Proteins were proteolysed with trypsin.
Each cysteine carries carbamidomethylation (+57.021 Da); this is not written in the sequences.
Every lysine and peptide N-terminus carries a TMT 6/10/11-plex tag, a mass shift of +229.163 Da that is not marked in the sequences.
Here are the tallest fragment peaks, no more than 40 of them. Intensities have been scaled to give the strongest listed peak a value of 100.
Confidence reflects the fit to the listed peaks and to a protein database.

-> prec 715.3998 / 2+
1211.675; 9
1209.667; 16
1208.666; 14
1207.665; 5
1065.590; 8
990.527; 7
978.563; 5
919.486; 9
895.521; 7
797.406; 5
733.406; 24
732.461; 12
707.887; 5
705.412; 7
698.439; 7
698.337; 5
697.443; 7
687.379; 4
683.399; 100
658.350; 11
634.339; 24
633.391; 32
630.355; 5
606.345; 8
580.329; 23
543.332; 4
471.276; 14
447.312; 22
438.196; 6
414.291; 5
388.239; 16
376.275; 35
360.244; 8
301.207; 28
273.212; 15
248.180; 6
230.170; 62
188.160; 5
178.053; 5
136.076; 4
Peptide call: ASM(+15.99)YVWAK
Reliability: confident, 99%
Modifications: oxidation on M3 | Elemental formula: C61[13C]8H106N12[15N]2O16S | Monoisotopic mass: 1428.7841 Da | Precursor mass error: +0.7 ppm | Backbone bonds with an ion: 7 of 7 | Order not fixed by the main ion series: none
Explained peaks: precursor-CH4SO++ 683.399, intact tag 230.170, y(1) 376.275, y(3) 633.391, b(1) 301.207, b(4)-CH4SO 634.339, b(5)-CH4SO 733.406, y(2) 447.312, b(2) 388.239, a(1) 273.212, b(3)-CH4SO 471.276, y(4) 732.461, b(6)-CH4SO 919.486, a(2) 360.244, y(7)-CH4SO 1065.590, y(5) 895.521, b(7)-CH4SO 990.527, y(6)-CH4SO 978.563, b(4) 698.337, b(5) 797.406, immonium Y 136.076